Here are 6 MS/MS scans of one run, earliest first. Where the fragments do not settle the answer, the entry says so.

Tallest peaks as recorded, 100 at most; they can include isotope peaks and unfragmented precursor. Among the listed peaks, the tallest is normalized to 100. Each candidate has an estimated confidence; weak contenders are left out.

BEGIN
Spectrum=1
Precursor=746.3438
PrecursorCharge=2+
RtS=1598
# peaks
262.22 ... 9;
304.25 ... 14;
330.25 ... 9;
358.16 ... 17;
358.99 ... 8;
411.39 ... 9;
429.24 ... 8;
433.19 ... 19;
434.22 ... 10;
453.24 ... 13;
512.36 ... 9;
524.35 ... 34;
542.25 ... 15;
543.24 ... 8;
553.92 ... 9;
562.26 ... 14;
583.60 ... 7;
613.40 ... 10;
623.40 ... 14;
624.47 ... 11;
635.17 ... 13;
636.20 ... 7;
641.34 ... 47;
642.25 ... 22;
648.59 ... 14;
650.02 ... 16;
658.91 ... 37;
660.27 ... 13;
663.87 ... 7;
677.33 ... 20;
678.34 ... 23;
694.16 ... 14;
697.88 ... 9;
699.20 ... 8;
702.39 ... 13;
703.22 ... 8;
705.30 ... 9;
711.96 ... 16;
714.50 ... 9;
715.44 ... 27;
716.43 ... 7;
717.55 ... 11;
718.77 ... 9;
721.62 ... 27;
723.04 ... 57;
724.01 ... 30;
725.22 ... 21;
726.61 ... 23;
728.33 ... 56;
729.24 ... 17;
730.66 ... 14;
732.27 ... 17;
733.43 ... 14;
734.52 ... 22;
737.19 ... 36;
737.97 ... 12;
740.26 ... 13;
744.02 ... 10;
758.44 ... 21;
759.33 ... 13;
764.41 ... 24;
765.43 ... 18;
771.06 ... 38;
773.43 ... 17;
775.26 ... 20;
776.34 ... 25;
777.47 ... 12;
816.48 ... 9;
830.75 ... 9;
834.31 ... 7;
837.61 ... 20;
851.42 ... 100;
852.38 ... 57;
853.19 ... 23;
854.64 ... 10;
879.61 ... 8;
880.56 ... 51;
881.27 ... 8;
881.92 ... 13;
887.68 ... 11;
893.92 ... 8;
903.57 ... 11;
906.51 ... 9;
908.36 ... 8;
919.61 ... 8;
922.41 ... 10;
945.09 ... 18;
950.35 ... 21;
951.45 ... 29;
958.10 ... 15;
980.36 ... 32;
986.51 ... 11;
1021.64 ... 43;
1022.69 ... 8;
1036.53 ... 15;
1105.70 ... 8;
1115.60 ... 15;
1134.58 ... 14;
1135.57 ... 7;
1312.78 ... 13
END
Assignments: none
Matches: none found

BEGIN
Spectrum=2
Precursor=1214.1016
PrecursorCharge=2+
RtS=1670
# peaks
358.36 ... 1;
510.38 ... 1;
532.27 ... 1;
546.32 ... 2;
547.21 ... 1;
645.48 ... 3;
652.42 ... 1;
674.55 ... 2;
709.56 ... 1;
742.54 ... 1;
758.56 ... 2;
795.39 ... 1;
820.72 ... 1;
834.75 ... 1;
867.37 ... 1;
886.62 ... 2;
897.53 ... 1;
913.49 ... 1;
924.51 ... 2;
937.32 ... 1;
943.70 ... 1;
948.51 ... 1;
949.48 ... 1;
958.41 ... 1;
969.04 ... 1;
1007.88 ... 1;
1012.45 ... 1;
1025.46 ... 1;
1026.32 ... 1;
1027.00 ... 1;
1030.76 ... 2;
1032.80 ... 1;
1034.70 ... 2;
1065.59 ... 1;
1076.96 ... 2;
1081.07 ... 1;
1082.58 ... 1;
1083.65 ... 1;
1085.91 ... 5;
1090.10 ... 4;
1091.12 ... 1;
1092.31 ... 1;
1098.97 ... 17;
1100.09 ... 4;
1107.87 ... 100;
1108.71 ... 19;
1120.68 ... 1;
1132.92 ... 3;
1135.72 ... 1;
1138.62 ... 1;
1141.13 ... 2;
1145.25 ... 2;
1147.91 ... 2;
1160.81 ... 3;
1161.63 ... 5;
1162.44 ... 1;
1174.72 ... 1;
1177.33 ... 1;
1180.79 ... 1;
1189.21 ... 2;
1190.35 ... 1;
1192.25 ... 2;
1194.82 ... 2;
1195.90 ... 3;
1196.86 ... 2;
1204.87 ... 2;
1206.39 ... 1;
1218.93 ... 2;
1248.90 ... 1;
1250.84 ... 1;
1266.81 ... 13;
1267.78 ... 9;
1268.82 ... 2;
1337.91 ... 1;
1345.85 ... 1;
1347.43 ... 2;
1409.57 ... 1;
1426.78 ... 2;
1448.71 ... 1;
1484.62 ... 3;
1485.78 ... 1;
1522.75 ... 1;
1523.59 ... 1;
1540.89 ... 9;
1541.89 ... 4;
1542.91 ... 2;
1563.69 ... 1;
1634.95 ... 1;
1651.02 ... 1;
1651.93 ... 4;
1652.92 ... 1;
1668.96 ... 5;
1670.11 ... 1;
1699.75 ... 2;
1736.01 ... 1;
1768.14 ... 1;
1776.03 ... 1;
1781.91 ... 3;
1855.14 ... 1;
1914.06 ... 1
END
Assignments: none
Matches: unknown

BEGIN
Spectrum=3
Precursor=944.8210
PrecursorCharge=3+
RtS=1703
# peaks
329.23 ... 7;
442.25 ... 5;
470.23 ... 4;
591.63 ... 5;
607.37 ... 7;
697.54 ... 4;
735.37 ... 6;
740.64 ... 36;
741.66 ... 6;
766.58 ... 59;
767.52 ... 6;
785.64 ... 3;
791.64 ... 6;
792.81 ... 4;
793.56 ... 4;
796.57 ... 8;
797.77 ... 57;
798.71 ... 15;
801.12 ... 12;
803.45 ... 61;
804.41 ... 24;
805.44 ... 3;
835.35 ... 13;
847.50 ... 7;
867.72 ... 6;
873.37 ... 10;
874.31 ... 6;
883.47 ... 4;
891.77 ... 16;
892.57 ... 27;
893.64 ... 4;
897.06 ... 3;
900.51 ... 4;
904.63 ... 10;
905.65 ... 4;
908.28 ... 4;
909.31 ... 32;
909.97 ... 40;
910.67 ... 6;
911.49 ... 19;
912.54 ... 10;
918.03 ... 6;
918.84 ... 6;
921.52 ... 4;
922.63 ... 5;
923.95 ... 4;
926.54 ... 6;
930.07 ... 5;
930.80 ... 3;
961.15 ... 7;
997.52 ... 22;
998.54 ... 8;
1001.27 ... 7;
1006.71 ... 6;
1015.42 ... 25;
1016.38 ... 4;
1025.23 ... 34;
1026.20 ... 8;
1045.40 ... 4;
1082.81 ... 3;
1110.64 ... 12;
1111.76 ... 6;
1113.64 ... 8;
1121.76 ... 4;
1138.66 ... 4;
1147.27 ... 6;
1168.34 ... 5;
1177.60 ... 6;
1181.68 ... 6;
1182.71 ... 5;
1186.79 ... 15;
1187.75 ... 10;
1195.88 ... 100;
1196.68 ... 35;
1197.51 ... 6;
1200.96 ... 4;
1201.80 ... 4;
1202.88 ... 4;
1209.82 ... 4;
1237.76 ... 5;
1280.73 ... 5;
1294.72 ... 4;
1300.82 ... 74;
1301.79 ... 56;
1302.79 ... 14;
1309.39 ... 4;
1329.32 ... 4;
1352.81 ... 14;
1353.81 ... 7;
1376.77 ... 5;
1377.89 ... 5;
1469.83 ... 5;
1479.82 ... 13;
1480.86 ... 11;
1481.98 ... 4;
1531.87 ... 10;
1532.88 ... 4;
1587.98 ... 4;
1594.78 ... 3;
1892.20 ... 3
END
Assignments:
1138.66  y10
791.64  y14 2+
926.54  b10
1479.82  b15
740.64  b15 2+
797.77  b16 2+
904.63  b18 2+
961.15  b19 2+
1025.23  b20 2+
1082.81  b21 2+
1121.76  y10-NH3
909.31  b10-NH3
1480.86  b15 M+1
Matches:
- EAAAADPQTATSHNNNTIIKDSPPKIK (prob. 0.60)

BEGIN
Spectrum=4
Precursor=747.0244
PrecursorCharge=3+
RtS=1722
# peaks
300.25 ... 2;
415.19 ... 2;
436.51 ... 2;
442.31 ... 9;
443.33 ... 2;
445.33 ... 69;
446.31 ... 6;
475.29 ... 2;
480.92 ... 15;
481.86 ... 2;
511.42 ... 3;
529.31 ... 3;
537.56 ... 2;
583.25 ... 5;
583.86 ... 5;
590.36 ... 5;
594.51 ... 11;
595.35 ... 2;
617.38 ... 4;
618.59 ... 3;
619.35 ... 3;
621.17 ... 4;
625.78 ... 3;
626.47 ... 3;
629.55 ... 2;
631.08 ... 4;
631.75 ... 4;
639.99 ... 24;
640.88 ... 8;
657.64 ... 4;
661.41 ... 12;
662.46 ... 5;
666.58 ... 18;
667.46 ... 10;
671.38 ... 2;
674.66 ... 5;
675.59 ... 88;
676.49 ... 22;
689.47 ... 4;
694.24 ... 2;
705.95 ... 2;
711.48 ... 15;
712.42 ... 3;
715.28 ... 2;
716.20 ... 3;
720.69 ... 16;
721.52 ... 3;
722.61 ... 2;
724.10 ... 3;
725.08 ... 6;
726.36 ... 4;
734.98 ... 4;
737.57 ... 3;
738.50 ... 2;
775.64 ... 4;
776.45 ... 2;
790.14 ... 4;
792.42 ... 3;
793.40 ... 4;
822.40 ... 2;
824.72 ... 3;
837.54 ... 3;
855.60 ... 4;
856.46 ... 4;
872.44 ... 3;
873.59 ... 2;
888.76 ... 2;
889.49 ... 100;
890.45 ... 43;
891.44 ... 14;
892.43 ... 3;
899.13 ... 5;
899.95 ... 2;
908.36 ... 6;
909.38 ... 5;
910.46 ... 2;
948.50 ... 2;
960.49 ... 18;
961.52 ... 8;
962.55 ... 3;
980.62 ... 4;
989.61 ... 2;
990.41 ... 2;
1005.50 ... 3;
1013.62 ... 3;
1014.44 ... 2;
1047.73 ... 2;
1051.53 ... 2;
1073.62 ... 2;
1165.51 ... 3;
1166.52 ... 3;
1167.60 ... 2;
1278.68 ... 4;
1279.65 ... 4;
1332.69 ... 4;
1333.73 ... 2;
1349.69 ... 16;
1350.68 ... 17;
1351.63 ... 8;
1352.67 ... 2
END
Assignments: none
Matches: unknown

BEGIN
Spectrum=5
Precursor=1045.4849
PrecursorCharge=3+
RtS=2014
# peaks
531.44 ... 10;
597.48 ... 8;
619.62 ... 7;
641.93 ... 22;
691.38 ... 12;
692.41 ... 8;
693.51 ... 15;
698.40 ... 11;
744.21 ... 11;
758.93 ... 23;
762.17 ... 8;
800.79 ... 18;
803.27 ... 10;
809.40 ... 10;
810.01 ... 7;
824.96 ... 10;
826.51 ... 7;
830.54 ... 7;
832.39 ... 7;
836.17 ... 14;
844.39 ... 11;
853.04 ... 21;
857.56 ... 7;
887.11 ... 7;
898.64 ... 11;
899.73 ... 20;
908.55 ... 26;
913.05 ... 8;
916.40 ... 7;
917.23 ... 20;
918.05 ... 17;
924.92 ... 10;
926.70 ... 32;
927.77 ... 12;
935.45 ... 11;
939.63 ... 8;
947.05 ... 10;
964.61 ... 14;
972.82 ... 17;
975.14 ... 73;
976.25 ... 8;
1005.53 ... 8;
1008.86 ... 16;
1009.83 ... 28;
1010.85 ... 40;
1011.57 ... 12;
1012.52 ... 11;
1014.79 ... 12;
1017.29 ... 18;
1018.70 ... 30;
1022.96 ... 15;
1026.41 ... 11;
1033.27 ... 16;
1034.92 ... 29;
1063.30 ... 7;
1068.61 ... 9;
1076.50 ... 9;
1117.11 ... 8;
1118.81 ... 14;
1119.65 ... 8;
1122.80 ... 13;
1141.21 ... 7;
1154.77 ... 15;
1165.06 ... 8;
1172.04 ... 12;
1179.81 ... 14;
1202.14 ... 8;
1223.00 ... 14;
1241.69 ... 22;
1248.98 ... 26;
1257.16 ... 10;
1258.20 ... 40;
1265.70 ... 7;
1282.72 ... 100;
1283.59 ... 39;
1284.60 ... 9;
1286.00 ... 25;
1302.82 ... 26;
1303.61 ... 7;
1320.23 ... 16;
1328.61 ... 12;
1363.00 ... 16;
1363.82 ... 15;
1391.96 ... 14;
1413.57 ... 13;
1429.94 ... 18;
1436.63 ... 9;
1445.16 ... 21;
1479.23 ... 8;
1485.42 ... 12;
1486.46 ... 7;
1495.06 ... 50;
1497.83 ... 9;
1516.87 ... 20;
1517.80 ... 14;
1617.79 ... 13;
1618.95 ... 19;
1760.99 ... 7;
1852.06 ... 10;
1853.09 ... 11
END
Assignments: none
Matches: unidentified

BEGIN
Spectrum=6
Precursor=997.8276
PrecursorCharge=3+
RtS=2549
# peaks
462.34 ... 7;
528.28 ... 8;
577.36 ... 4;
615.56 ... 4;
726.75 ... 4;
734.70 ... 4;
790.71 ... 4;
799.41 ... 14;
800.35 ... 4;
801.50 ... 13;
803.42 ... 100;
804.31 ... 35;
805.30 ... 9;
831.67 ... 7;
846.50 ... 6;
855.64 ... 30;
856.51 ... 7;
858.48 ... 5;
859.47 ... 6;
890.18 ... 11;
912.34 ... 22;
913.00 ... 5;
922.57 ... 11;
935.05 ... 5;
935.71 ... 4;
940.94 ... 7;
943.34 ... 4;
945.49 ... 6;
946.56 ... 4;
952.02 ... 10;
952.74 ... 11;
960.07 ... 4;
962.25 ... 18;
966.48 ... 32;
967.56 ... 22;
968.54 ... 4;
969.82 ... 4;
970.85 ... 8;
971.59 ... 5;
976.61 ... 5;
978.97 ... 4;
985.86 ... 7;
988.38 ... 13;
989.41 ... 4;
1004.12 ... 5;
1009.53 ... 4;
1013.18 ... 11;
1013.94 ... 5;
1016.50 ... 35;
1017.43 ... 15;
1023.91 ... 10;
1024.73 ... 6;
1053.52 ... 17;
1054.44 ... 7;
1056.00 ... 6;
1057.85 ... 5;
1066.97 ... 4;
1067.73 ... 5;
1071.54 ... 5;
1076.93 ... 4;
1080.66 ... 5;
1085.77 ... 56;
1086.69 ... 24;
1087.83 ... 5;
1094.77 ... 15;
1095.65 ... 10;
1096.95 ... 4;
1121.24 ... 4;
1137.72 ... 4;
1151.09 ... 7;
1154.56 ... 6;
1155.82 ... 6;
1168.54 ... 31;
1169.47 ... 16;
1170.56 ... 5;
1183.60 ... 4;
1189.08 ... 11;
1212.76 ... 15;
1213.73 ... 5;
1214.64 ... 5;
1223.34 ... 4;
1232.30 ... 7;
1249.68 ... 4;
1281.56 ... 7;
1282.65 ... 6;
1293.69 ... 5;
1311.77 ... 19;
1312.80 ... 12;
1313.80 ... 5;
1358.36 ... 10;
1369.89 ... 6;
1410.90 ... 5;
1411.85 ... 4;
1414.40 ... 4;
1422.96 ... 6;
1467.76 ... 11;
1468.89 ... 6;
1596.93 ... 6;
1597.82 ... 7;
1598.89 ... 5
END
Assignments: none
Matches: unknown

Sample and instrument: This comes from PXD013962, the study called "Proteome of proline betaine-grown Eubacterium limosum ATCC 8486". The sample comes from Eubacterium limosum. The study asks which enzymes let the human gut acetogen Eubacterium limosum demethylate proline betaine to N-methyl proline. Cells grown on defined medium with proline betaine were profiled by proteomics, and the proteomes were compared with lactate-grown cells to find the proline betaine:tetrahydrofolate methyltransferase system. Recorded for this sample: strain: ATCC 8486; material: cells; medium: defined medium with 50 mM proline betaine; treatment: growth substrate proline betaine. Cleaved with trypsin. Instrument | Orbitrap Fusion. Fragment m/z values are accurate only to about 0.5.